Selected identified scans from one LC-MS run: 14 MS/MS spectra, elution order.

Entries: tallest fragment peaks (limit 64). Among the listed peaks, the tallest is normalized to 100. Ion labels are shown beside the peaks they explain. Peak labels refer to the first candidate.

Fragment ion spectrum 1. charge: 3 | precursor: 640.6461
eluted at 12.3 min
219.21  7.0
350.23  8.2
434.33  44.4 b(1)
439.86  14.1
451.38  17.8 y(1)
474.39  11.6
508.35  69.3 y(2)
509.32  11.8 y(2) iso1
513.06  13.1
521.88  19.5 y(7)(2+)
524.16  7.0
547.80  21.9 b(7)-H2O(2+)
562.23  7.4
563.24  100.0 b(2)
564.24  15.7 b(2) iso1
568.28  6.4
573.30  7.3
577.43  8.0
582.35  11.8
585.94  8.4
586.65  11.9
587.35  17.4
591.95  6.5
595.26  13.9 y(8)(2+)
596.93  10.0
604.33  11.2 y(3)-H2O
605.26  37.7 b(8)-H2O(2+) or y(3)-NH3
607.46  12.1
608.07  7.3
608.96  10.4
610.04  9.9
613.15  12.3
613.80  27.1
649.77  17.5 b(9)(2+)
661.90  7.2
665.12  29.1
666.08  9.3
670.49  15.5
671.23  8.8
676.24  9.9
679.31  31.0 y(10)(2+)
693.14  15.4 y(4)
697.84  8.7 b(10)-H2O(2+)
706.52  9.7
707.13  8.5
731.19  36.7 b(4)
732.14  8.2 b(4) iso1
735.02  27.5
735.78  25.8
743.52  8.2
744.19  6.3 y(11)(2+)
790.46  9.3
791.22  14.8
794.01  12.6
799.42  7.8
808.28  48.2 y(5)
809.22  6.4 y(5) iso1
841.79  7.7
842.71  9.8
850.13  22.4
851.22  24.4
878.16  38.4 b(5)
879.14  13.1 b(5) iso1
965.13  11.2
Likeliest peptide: (itraq8)-EEPAM(ox)SM(ox)DANGK(itraq8)
Reliability: almost certain
Other contenders: -
Modifications: an iTRAQ 8-plex tag on the N-terminus, oxidation on M5, oxidation on M7 and an iTRAQ 8-plex tag on K12 | Molecular formula: C64[13C]14H130N20[15N]2O29S2 | Error: -3.2 ppm | Explained intensity: 54%

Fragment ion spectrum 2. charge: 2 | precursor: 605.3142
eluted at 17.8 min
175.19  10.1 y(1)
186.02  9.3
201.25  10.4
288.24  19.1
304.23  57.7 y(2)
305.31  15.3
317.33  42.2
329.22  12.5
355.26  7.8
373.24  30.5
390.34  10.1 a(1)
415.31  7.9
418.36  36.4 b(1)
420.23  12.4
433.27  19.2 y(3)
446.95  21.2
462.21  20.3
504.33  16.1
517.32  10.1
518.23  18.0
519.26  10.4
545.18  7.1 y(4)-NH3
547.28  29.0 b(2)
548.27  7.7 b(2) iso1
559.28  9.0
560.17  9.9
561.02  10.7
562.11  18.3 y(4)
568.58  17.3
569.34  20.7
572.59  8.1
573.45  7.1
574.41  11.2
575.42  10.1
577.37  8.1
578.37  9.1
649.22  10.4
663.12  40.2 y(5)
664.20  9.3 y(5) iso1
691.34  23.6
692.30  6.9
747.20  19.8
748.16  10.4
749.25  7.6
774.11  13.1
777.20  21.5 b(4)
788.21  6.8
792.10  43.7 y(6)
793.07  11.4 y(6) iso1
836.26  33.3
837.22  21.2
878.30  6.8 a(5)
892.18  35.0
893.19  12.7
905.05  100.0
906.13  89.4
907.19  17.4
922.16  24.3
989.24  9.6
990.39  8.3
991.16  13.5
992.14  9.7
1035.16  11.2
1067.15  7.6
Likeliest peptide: (itraq8)-LETEEER
Reliability: almost certain
Other contenders: -
Modifications: an iTRAQ 8-plex tag on the N-terminus | Molecular formula: C43[13C]7H84N13[15N]O20 | Error: -4.4 ppm | Explained intensity: 27%

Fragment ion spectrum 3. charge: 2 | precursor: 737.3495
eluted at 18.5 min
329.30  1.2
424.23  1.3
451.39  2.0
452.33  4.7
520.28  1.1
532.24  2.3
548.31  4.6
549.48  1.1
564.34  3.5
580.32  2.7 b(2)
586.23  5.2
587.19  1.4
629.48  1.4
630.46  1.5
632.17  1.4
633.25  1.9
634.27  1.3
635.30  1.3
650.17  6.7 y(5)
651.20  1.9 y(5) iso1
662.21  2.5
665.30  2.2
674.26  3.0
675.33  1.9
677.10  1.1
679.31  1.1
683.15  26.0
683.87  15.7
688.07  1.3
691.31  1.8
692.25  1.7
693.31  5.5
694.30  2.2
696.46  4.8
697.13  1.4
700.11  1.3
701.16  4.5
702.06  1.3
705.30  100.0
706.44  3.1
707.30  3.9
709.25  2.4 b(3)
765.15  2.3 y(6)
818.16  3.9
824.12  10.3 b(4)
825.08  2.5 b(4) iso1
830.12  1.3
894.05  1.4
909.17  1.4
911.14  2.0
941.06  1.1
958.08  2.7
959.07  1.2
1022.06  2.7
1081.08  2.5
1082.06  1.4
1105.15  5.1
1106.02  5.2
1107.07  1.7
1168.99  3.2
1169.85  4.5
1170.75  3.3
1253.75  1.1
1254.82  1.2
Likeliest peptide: (itraq8)-FQEDQEM(ox)AR
Reliability: highly likely
Other contenders: -
Modifications: an iTRAQ 8-plex tag on the N-terminus and oxidation on M7 | Molecular formula: C54[13C]7H96N17[15N]O22S | Error: -1.9 ppm | Explained intensity: 10%

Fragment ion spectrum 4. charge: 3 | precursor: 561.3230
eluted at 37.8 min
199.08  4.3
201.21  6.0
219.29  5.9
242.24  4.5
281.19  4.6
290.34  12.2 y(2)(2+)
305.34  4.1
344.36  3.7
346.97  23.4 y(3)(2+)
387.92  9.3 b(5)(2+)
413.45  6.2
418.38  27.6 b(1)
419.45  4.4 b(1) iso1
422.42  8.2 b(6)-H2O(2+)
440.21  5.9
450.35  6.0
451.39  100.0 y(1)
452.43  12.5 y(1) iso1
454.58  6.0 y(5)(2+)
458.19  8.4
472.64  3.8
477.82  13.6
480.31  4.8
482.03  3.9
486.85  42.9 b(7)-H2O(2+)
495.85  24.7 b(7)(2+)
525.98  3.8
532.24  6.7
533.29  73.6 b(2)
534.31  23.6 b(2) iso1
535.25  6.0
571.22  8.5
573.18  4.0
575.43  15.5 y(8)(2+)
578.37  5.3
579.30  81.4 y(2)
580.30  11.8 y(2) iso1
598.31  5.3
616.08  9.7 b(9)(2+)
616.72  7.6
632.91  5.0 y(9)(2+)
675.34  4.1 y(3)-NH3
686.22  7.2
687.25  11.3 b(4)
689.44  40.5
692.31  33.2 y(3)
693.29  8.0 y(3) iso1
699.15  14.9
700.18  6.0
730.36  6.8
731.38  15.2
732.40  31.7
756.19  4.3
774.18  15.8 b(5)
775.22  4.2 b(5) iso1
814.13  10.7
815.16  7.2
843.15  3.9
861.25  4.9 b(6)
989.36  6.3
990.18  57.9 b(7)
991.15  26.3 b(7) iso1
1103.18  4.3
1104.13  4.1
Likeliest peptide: (itraq8)-LDPGSSELQK(itraq8)
Reliability: almost certain
Other contenders: -
Modifications: an iTRAQ 8-plex tag on the N-terminus and an iTRAQ 8-plex tag on K10 | Molecular formula: C59[13C]14H124N18[15N]2O24 | Error: -2.1 ppm | Explained intensity: 69%

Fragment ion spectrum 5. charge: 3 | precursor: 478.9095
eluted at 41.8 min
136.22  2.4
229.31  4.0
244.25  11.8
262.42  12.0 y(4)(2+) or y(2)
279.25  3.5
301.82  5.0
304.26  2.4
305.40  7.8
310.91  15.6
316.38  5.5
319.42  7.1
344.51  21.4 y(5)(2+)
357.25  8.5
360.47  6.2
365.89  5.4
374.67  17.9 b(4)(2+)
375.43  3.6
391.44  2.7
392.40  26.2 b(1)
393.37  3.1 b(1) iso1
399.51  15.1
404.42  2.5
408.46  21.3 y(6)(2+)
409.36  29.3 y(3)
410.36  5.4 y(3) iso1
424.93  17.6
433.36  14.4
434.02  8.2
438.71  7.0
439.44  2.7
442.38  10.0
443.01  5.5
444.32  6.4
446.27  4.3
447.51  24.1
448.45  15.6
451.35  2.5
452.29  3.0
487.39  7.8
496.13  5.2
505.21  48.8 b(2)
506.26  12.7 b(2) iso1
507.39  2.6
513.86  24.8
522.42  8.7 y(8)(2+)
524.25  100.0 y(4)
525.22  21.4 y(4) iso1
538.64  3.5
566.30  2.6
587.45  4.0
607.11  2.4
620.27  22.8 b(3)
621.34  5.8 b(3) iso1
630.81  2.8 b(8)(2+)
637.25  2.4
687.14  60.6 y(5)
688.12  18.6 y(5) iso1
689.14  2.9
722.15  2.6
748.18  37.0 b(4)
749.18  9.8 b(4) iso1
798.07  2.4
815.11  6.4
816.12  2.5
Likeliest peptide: (itraq8)-SLDQYDFSR
Reliability: almost certain
Other contenders: -
Modifications: an iTRAQ 8-plex tag on the N-terminus | Molecular formula: C56[13C]7H95N16[15N]O21 | Error: -1.9 ppm | Explained intensity: 62%

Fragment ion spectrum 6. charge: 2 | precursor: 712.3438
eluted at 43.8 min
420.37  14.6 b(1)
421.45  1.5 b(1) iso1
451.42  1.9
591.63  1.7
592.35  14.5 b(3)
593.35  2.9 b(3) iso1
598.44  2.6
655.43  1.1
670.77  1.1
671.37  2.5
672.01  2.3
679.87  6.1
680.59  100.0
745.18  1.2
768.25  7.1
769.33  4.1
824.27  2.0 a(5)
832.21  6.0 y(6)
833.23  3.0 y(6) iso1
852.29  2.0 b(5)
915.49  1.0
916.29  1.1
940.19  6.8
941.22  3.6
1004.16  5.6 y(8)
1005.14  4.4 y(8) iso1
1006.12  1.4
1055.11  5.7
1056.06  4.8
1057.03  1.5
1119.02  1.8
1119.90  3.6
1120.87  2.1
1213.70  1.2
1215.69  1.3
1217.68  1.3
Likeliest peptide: (itraq8)-DGDLFM(ox)SYR
Reliability: highly likely
Other contenders: -
Modifications: an iTRAQ 8-plex tag on the N-terminus and oxidation on M6 | Molecular formula: C55[13C]7H94N15[15N]O20S | Error: -1.8 ppm | Explained intensity: 25%

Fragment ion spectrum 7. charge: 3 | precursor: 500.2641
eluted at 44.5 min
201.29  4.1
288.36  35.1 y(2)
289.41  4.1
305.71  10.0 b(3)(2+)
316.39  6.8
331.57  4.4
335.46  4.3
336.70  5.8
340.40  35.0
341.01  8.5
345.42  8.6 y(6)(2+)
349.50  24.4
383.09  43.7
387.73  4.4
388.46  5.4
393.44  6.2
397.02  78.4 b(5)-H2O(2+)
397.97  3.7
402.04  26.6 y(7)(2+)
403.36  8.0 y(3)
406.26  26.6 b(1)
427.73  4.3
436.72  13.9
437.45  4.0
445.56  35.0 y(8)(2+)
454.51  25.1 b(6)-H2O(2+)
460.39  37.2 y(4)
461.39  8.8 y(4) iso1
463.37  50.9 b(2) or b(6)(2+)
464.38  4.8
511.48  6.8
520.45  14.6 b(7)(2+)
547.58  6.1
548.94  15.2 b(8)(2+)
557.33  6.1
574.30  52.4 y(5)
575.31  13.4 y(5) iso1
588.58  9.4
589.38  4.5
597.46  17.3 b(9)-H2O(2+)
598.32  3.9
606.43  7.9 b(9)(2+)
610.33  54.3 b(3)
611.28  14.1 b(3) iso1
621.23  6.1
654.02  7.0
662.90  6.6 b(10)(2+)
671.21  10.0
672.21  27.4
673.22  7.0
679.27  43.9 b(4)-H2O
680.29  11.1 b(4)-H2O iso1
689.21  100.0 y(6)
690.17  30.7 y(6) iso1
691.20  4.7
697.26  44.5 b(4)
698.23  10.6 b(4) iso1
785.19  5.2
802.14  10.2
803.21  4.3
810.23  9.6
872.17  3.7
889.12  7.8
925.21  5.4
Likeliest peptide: (itraq8)-TGFSLDNGDLR
Reliability: almost certain
Other contenders: -
Modifications: an iTRAQ 8-plex tag on the N-terminus | Molecular formula: C57[13C]7H103N18[15N]O22 | Error: -1.7 ppm | Explained intensity: 70%

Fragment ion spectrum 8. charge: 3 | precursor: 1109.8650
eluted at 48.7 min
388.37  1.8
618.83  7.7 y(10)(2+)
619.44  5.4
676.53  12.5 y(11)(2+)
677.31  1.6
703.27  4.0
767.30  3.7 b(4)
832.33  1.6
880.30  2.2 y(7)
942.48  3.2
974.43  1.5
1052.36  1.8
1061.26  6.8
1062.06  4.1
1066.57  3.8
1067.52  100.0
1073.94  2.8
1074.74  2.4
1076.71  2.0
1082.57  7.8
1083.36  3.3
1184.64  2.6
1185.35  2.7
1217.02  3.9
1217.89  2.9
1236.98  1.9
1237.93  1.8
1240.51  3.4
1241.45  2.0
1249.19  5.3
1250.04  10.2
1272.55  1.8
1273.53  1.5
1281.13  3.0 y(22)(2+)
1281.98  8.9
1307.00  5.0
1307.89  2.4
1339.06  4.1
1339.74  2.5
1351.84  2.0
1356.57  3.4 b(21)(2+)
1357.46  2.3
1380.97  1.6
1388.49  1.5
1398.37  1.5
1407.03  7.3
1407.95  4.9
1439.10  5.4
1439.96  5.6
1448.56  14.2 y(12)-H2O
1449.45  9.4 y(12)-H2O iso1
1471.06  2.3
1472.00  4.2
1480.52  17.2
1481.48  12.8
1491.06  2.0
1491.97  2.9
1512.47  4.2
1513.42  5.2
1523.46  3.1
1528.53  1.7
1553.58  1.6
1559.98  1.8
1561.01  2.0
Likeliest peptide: (itraq8)-M(ox)TVDESGQLVSC(cam)SM(ox)DDTVRYTNLTLR
Reliability: highly likely
Other contenders: -
Modifications: an iTRAQ 8-plex tag on the N-terminus, oxidation on M1, carbamidomethylation on C12 and oxidation on M14 | Molecular formula: C129[13C]7H227N38[15N]O51S3 | Error: -0.1 ppm | Explained intensity: 15%

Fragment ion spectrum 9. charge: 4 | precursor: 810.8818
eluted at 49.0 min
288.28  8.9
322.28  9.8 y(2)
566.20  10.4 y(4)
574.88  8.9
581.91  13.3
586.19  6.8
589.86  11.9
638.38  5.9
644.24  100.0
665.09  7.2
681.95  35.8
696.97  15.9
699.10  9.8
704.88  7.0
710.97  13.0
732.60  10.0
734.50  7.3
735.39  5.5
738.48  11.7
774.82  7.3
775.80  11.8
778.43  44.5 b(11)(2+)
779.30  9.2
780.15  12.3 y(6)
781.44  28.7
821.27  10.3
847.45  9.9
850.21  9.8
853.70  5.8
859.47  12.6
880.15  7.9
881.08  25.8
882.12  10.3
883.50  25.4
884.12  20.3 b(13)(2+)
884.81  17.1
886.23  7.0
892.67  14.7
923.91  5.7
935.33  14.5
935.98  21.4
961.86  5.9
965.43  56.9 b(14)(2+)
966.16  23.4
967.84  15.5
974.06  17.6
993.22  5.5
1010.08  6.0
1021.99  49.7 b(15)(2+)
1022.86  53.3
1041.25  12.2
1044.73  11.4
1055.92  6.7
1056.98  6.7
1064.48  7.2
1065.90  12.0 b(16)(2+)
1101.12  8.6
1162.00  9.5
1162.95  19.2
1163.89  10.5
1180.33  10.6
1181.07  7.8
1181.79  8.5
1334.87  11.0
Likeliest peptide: (itraq8)-STNPQDHPM(ox)INPNYLSTETDVEDFR
Reliability: almost certain
Other contenders: -
Modifications: an iTRAQ 8-plex tag on the N-terminus and oxidation on M9 | Molecular formula: C131[13C]7H210N37[15N]O50S | Error: -0.1 ppm | Explained intensity: 21%

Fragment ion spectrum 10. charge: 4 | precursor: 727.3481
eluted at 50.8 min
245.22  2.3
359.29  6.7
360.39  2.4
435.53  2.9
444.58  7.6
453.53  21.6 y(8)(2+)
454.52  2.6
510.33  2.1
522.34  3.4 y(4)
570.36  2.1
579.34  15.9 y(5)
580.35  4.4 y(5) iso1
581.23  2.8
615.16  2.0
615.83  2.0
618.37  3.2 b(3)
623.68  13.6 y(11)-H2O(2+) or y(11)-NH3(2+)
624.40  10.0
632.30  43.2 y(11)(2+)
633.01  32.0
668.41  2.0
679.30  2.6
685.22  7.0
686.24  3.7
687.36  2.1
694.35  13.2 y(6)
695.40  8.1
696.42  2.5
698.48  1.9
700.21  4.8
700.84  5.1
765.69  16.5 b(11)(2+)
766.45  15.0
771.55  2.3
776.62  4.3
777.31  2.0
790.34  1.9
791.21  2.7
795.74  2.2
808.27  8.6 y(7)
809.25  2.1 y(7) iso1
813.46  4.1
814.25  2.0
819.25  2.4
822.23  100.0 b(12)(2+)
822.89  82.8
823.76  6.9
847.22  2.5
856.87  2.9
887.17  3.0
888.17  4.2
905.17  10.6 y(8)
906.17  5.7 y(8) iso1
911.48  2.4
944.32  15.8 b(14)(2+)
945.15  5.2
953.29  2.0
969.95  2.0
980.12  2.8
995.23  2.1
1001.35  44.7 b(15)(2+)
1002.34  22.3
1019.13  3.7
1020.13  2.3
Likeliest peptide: (itraq8)-ALENDADC(cam)SHLLPM(ox)NPNDGSLFR
Reliability: almost certain
Other contenders: -
Modifications: an iTRAQ 8-plex tag on the N-terminus, carbamidomethylation on C8 and oxidation on M14 | Molecular formula: C115[13C]7H192N35[15N]O42S2 | Error: -0.3 ppm | Explained intensity: 52%

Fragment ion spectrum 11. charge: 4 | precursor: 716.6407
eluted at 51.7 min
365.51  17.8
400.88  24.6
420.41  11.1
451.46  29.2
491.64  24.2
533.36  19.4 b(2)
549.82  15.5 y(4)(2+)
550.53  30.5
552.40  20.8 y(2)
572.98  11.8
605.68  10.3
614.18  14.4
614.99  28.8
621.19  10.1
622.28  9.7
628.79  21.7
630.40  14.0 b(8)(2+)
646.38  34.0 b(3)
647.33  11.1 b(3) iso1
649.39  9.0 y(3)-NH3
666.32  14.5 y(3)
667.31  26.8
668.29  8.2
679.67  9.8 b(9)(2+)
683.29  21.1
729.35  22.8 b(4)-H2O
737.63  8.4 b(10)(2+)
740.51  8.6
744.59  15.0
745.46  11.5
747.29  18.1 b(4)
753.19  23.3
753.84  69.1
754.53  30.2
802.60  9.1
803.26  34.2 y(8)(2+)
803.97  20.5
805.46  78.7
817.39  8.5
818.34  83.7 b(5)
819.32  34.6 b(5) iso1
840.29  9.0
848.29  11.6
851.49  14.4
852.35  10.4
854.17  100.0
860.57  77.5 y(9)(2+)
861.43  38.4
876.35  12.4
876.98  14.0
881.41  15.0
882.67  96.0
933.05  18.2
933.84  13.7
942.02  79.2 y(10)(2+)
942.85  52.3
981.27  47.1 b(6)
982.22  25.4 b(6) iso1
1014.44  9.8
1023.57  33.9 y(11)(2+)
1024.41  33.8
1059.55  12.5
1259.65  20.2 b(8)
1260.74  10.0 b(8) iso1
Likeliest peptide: (itraq8)-DLLTAYYDVDYEK(itraq8)NTK(itraq8)
Reliability: almost certain
Other contenders: -
Modifications: an iTRAQ 8-plex tag on the N-terminus, an iTRAQ 8-plex tag on K13 and an iTRAQ 8-plex tag on K16 | Molecular formula: C109[13C]21H203N28[15N]3O40 | Error: -2.9 ppm | Explained intensity: 38%

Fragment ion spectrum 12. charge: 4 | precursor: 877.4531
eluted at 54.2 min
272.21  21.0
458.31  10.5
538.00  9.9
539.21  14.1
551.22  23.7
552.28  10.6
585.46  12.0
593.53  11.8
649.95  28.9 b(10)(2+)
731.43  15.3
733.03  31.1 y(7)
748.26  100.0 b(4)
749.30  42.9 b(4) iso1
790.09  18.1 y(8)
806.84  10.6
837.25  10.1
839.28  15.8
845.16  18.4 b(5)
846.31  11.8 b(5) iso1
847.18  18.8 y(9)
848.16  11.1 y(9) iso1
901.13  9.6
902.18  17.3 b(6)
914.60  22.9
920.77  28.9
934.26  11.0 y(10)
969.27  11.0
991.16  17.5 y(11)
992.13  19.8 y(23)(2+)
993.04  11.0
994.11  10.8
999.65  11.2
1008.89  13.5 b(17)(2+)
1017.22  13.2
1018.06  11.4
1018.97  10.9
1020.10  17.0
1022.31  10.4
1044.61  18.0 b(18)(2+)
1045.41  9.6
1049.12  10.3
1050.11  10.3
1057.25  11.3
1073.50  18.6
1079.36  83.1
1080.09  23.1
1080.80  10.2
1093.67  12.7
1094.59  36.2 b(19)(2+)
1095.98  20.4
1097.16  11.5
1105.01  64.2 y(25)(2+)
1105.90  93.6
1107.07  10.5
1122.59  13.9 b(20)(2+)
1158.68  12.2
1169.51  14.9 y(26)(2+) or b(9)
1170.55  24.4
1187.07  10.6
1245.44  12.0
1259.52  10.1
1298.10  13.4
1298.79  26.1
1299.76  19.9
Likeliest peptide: (ac)-ASDK(itraq8)PGPGLEPQPVALLAVGAGGSGSGGGAM(ox)GEPR
Reliability: almost certain
Other contenders: -
Modifications: acetylation on the N-terminus, an iTRAQ 8-plex tag on K4 and oxidation on M31 | Molecular formula: C142[13C]7H244N43[15N]O51S | Error: +1.6 ppm | Explained intensity: 39%

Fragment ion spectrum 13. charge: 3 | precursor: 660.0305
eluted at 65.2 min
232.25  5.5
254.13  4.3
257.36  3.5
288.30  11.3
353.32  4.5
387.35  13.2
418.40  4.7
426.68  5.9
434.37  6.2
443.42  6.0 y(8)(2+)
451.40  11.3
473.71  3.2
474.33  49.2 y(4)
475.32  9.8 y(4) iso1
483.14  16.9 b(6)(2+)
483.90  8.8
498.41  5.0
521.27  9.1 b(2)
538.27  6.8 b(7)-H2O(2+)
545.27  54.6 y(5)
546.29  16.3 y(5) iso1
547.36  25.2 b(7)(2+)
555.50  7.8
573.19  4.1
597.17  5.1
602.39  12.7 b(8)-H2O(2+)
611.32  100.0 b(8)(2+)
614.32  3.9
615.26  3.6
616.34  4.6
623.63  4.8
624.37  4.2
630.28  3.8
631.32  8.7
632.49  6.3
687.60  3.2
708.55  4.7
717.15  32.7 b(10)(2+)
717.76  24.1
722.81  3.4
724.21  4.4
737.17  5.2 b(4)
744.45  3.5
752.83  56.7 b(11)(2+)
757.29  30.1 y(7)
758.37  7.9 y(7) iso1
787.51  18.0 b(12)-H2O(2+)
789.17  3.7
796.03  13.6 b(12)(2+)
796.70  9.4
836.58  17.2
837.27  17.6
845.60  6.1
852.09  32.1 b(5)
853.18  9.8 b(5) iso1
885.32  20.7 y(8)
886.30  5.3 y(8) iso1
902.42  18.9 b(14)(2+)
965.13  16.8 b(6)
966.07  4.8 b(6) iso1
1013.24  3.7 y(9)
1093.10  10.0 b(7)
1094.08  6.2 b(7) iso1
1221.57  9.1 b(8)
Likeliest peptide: (itraq8)-SESEDLQQVIASVLR
Reliability: almost certain
Other contenders: -
Modifications: an iTRAQ 8-plex tag on the N-terminus | Molecular formula: C77[13C]7H144N23[15N]O30 | Error: +0.6 ppm | Explained intensity: 72%

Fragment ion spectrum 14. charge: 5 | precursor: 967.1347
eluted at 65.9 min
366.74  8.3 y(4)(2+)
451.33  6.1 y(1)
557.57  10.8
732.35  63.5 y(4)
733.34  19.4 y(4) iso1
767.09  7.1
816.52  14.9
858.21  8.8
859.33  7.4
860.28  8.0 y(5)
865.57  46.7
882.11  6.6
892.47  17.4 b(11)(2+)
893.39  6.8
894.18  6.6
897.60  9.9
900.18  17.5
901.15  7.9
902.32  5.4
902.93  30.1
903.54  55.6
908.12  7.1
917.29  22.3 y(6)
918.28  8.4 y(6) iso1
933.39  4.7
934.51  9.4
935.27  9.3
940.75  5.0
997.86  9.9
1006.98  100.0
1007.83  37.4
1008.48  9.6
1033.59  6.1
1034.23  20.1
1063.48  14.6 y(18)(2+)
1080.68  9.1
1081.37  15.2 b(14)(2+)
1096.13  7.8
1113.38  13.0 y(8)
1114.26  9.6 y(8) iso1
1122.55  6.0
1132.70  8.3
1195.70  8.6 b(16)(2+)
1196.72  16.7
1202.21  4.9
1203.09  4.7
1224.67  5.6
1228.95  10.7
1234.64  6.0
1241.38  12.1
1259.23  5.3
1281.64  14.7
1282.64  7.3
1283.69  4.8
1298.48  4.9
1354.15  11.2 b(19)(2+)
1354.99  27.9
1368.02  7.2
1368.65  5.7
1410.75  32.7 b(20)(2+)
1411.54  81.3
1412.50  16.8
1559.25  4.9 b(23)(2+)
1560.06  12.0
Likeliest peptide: (itraq8)-EAVGIYISTLK(itraq8)TEFTQGM(ox)ILPTVNGESVDPVGQPALK(itraq8)
Reliability: highly likely
Other contenders: -
Modifications: an iTRAQ 8-plex tag on the N-terminus, an iTRAQ 8-plex tag on K11, oxidation on M18 and an iTRAQ 8-plex tag on K37 | Molecular formula: C196[13C]21H356N51[15N]3O66S | Error: -2.6 ppm | Explained intensity: 26%

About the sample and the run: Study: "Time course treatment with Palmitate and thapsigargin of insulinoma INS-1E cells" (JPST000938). Sample source (organism): Rattus rattus. Recorded for this sample: material: INS-1E insulinoma cells; strain: INS-1E. The digesting enzyme was trypsin. Which instrument and fragmentation? LTQ Orbitrap Velos and CID. Low-resolution MS/MS; allow 0.5 m/z on fragment masses.